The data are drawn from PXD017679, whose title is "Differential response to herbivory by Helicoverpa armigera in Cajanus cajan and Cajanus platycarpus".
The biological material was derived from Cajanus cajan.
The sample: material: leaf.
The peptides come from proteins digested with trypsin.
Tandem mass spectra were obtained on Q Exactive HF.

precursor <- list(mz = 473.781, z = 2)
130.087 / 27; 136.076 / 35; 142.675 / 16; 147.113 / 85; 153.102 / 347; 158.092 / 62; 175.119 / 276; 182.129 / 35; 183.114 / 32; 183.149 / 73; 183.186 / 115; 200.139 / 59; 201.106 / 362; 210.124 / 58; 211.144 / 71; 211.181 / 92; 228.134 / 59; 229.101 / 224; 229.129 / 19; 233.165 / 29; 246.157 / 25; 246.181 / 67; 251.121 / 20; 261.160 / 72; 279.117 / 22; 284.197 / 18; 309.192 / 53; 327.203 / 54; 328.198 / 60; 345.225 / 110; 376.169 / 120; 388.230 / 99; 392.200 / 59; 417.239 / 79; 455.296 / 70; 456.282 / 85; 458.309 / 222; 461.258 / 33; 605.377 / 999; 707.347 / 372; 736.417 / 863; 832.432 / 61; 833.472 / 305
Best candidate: IPMFIVAR (0.99)
Share of listed intensity explained: 69%; Protein: Prolyl endopeptidase (KK1_019404, A0A151TCM7); Protein's organism: Cajanus cajan; Order not shown by the fragments: none
Fragment matches:
ion	m/z
y1-NH3	158.092
y1	175.119
a2	183.149
int PM-CO	201.106
b2	211.144
int PM	229.101
y2-NH3	229.129
int FI-CO	233.165
y2	246.157
int MF-CO	251.121
int FI	261.160
int MF	279.117
int IVA	284.197
y3-NH3	328.198
y3	345.225
int PMF	376.169
int MFI	392.200
y7 2+	417.239
y4	458.309
y5	605.377
y6	736.417
y7	833.472